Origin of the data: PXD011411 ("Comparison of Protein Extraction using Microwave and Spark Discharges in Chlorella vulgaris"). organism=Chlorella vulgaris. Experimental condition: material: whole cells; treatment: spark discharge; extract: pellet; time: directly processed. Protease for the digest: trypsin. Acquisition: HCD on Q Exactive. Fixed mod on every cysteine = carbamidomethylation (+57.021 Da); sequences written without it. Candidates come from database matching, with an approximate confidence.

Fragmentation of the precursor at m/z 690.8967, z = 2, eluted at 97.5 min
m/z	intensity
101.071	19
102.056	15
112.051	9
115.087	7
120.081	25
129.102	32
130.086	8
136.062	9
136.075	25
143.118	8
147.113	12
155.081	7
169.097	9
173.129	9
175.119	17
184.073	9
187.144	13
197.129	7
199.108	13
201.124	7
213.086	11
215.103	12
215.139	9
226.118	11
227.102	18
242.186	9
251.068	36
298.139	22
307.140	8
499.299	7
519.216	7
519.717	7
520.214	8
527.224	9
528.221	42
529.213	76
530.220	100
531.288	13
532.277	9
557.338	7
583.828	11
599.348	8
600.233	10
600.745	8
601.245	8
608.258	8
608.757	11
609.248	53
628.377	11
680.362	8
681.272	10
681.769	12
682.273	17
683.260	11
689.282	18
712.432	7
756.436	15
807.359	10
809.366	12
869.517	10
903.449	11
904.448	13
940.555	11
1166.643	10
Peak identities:
- 101.071: imm. Q
- 102.056: imm. E
- 175.119: y_1
- 187.144: a_2
- 197.129: b_2-H2O
- 215.139: b_2
- 557.338: y_5
- 583.828: y_11^2
- 628.377: y_6
- 756.436: y_7
- 869.517: y_8
- 940.555: y_9
- 1166.643: y_11
Rank 1: LTPEALQAALTPR 0.90
Mods: none
Calculated monoisotopic mass: 1379.7773 Da
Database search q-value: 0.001
Organism: Chlorella vulgaris
Neutral mass: 1379.779 Da